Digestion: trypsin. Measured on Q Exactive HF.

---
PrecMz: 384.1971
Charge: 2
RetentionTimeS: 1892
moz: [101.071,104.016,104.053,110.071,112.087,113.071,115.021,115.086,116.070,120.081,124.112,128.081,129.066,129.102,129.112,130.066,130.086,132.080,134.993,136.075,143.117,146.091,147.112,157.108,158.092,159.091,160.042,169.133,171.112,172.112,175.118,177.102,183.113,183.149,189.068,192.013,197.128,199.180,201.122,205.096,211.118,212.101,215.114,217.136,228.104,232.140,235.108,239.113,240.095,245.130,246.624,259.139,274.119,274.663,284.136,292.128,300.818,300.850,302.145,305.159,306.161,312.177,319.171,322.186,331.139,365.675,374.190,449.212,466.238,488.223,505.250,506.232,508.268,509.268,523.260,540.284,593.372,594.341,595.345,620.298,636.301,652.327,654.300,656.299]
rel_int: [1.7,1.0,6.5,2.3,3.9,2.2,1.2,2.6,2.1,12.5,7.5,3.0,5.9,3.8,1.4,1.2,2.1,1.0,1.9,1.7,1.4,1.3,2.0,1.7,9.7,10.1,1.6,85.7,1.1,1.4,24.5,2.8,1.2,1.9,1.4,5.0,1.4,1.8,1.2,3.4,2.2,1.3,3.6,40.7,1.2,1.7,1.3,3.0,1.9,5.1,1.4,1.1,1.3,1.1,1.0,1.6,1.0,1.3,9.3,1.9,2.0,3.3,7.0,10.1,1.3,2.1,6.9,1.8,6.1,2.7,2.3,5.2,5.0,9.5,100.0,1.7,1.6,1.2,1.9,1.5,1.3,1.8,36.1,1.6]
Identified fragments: 175.118 y(1)+; 232.140 y(2)+; 319.171 y(3)+; 466.238 y(4)+; 523.260 y(5)+; 654.300 y(6)+; 245.130 b(2)+; 157.108 y(1)-H2O+; 158.092 y(1)-NH3+; 215.114 y(2)-NH3+; 302.145 y(3)-NH3+; 449.212 y(4)-NH3+; 505.250 y(5)-H2O+; 506.232 y(5)-NH3+; 217.136 a(2)+; 177.102 GF-CO internal; 189.068 MG internal; 205.096 GF internal; 235.108 FS internal; 274.119 GFS-H2O internal; 292.128 GFS internal; 104.053 immonium M; 112.087 immonium R-NH3; 120.081 immonium F; 129.112 immonium R
Candidate sequences: {"LMGFSGR": 0.99}
Modified residues: none; Formula: C33H54N10O9S; Monoisotopic mass: 766.3796 Da; Precursor mass error: +0.1 ppm; Share of listed intensity explained: 56%; Backbone bonds with an ion: 6 of 6; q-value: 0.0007; Order taken from the database: none